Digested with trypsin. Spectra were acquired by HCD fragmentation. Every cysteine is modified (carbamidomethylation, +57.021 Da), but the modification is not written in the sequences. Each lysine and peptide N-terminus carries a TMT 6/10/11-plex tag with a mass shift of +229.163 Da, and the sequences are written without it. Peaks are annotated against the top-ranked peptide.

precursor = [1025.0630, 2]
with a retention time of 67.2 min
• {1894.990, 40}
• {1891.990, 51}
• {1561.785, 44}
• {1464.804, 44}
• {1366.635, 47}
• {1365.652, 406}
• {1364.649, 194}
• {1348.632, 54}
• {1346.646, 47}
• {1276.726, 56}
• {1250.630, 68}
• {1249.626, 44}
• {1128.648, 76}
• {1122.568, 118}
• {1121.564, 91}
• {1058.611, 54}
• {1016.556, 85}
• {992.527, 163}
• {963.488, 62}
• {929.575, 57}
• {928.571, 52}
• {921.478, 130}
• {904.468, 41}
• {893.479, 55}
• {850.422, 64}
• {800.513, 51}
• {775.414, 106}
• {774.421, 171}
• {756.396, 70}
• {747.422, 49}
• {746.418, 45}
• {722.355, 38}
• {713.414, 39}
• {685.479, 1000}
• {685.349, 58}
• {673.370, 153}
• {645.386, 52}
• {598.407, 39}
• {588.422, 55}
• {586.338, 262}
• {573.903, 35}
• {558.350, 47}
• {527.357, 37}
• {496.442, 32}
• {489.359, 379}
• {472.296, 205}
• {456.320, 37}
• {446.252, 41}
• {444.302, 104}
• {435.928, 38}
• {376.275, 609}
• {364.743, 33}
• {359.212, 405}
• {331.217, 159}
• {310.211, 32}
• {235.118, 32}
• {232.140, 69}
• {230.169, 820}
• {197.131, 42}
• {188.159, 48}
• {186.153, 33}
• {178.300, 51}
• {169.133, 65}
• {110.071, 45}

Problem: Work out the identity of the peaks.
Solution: 376.28 = y1 +K; 489.36 = y2 +L; 588.42 = y3 +V; 685.48 = y4 +P; 800.51 = y5 +D; 928.57 = y6 +Q; 1128.65 = y8 +AE; 359.21 = b1 +E; 472.30 = b2 +L; 586.34 = b3 +N; 673.37 = b4 +S; 774.42 = b5 +T; 921.48 = b6 +F; 992.53 = b7 +A; 1121.56 = b8 +E; 1249.63 = b9 +Q; 1364.65 = b10 +D; 904.47 = b6-NH3; 1346.65 = b10-H2O; 331.22 = a1; 444.30 = a2; 558.35 = a3; 1016.56 = precursor-NH3(2+); 310.21 = internal PVL; 230.17 = intact tag; 929.58 = y6 M+1; 1122.57 = b8 M+1

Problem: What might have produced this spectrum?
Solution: ELNSTFAEQDPVLK (confidence 99%)

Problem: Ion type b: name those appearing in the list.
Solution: b1, b2, b3, b4, b5, b6, b7, b8, b9 and b10.

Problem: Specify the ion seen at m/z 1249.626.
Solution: The peak at m/z 1249.626 is b9: the first 9 residues (ELNSTFAEQ), charge 1+.

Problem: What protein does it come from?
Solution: Small subunit processome component 20 homolog (Utp20, Q5XG71, Mus musculus), residues 2680 to 2693.

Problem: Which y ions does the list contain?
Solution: y1, y2, y3, y4, y5, y6 and y8.